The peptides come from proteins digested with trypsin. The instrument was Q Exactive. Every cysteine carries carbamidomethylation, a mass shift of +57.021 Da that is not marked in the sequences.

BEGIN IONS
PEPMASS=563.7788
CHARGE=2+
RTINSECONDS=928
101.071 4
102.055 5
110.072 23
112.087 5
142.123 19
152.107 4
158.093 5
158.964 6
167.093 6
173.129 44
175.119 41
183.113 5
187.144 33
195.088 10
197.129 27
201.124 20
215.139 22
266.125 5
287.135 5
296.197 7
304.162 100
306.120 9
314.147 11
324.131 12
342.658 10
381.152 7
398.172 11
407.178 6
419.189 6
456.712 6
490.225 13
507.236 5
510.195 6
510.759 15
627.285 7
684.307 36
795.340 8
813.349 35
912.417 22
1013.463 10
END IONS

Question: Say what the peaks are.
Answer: [(304.162, "y2"), (173.129, "internal TV-28"), (175.119, "y1"), (684.307, "y6"), (813.349, "y7"), (187.144, "a2"), (197.129, "b2-18"), (110.072, "immonium H"), (912.417, "y8"), (215.139, "b2"), (201.124, "internal TV"), (490.225, "y4"), (324.131, "internal EGH"), (314.147, "y5^2"), (398.172, "y7-18^2"), (195.088, "internal GH"), (1013.463, "y9"), (342.658, "y6^2"), (306.120, "internal EGH-18"), (795.340, "y7-18"), (296.197, "b3-18"), (627.285, "y5"), (381.152, "internal GHAD"), (419.189, "y3"), (167.093, "internal GH-28"), (407.178, "y7^2"), (456.712, "y8^2"), (287.135, "y2-17"), (158.093, "y1-17"), (183.113, "internal TV-18"), (266.125, "internal GHA"), (112.087, "immonium R-17"), (507.236, "y9^2"), (102.055, "immonium E")]

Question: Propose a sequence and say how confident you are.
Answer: ITVEGHADER (confidence 99%)